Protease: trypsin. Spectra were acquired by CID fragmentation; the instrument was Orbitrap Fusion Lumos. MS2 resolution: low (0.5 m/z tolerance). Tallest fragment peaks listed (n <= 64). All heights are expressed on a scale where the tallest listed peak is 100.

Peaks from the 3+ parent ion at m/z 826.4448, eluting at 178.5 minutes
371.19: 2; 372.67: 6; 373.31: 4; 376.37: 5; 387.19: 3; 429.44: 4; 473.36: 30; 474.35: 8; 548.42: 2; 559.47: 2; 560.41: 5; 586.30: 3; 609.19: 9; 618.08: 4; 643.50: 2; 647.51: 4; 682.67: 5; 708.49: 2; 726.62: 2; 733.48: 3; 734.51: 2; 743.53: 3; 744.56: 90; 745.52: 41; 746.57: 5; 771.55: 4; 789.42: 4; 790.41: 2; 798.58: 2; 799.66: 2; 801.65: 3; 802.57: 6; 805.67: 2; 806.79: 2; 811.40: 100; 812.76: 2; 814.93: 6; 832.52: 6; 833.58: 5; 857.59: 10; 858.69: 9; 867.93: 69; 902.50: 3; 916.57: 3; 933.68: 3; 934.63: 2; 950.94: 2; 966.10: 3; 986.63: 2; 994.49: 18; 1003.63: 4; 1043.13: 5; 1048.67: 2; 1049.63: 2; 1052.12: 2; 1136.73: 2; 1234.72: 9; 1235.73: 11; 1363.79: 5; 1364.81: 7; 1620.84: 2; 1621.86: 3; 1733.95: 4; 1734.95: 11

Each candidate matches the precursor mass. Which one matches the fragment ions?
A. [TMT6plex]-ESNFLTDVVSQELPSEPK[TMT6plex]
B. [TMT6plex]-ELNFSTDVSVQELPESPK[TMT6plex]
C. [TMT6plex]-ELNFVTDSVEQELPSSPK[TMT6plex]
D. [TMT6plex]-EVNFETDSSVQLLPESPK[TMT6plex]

[TMT6plex]-ELNFVTDSVEQELPSSPK[TMT6plex] (C). b and y ions with a match: 4 for A, 6 for B, 19 for C and 3 for D.

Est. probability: 0.99
Annotated peaks:
y1	376.37
y6++	429.44
y2	473.36
y2 isotope	474.35
y3	560.41
b3	586.30
b9-H2O++	609.19
b9++	618.08
y4	647.51
b4	733.48
y5	744.56
y5 isotope	745.52
b12++	811.40
b5	832.52
y6	857.59
b13++	867.93
b6	933.68
b6 isotope	934.63
y7	986.63
b7	1048.67
b9	1234.72
b10	1363.79
b12	1620.84
b13	1733.95